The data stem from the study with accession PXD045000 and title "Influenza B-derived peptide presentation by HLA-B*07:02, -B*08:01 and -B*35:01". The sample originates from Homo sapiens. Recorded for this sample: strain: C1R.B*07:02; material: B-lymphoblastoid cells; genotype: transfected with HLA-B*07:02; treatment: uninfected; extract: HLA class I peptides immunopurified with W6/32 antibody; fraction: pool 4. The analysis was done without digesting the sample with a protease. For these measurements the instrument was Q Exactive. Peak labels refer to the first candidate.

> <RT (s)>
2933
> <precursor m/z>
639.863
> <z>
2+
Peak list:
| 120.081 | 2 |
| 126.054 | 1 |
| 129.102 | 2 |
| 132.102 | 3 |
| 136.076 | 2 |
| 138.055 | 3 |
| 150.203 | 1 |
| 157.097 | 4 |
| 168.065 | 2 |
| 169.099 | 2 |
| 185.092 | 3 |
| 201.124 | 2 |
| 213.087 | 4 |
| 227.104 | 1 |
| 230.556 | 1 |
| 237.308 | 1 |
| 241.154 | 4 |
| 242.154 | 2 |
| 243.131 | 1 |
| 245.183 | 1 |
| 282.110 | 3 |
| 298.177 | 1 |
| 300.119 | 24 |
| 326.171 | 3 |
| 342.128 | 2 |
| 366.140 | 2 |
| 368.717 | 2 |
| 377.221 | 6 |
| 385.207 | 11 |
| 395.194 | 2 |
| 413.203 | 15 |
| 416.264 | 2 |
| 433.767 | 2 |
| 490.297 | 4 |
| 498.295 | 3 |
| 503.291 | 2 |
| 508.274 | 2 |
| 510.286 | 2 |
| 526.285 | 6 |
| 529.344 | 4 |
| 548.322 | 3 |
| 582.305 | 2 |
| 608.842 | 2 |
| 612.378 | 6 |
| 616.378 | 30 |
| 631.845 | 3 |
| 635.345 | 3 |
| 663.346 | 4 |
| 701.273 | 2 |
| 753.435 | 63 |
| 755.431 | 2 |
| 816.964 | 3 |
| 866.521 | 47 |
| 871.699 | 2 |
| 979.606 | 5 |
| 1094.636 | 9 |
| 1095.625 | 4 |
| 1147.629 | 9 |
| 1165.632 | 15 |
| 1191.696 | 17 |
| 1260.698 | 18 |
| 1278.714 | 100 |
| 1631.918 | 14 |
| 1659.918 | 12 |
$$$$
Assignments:
  132.102 y1
  157.097 a2
  185.092 b2
  201.124 int. SL
  213.087 int. PD
  243.131 y2-NH3
  282.110 b3-H2O
  300.119 b3
  326.171 int. PDI
  377.221 y6 2+
  385.207 a4
  395.194 b4-H2O
  413.203 b4
  416.264 y3
  433.767 y7 2+
  490.297 y8 2+
  498.295 a5
  508.274 b5-H2O
  510.286 b9 2+
  526.285 b5
  529.344 y4
  616.378 y5
  663.346 b6
  753.435 y6
  866.521 y7
  979.606 y8
  1094.636 y9
  1147.629 b10
  1191.696 y10
  1278.714 p
Best candidate: SPDILHSLRQI
Probability: 99%
Modified residues: none | Molecular formula: C56H95N17O17 | Theoretical neutral mass: 1277.7092 Da | Intensity explained: 76% | Bond coverage: 10 of 10 | Protein match: Sacsin (SACS, Q9NZJ4) | Observed mass: 1277.711 Da